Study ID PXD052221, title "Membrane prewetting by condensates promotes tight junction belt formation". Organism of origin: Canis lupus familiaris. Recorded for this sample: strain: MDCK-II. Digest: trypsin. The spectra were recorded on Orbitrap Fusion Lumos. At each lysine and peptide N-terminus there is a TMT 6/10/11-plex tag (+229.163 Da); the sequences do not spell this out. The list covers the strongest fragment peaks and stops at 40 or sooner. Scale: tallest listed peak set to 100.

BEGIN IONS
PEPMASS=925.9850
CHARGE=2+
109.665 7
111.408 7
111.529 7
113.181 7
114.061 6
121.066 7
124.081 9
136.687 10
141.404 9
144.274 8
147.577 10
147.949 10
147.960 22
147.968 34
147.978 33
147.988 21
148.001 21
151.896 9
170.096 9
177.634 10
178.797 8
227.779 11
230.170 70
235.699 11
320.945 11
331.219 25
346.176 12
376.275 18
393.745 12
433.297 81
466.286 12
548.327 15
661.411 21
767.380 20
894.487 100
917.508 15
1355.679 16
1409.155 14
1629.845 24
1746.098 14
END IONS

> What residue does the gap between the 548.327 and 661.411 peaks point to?
Difference 113.084, in line with leucine or isoleucine (L/I) (residue mass 113.084).

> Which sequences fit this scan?
TYGESM[+15.9949]LYLDGK
Confidence in the match: near certain, 99%
Competing matches: none in contention

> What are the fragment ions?
y2: 433.297
cleaved tag: 230.170
b1: 331.219
y4: 661.411
b5: 767.380
y1: 376.275
y3: 548.327
a2: 466.286

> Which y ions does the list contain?
y1, y2, y3 and y4.